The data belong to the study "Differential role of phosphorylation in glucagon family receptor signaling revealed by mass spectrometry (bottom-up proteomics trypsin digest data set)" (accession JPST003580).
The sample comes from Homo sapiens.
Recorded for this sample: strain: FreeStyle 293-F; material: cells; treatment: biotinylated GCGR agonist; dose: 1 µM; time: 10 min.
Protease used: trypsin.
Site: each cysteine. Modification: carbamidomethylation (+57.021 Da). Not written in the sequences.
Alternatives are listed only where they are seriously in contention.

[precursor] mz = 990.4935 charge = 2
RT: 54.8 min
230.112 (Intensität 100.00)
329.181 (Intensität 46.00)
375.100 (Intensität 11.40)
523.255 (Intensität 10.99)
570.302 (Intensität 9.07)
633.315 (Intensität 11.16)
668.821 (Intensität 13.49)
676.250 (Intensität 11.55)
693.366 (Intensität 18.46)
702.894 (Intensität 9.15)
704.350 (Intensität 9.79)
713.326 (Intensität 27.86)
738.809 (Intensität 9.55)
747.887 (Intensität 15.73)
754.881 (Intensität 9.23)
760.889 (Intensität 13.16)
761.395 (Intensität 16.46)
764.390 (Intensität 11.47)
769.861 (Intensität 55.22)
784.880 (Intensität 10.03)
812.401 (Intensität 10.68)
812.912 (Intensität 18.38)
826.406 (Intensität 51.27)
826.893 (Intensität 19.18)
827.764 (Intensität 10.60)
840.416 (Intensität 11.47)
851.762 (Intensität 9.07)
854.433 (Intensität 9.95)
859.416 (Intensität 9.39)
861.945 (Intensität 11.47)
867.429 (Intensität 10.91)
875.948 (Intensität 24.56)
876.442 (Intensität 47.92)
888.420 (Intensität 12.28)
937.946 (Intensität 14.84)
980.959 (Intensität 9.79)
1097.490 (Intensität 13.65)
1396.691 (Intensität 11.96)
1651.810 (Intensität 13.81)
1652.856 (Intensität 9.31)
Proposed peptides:
#1 ASHNIGIAMDTEQGLIVPN (highly likely)
Elemental formula: C84H138N24O29S; Precursor error: -2.9 ppm; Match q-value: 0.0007; Protein match: Lipoamide acyltransferase component of branched-chain alpha-keto acid dehydrogenase complex, mitochondrial (DBT, P11182); Taxon: Homo sapiens; Precursor neutral mass: 1978.972 Da; Cleavage: one end was not made by the enzyme; Residues the ladder does not order: A1-I5, G6-I7, M9-G14, P18-N19
Labelled peaks: y2 230.112; y3 329.181; b5 523.255; b7 693.366; b14²⁺ 713.326; b8 764.390; b15²⁺ 769.861; b16²⁺ 826.406; b17-NH3²⁺ 867.429; b17²⁺ 875.948; b17²⁺ iso1 876.442; b16 1651.810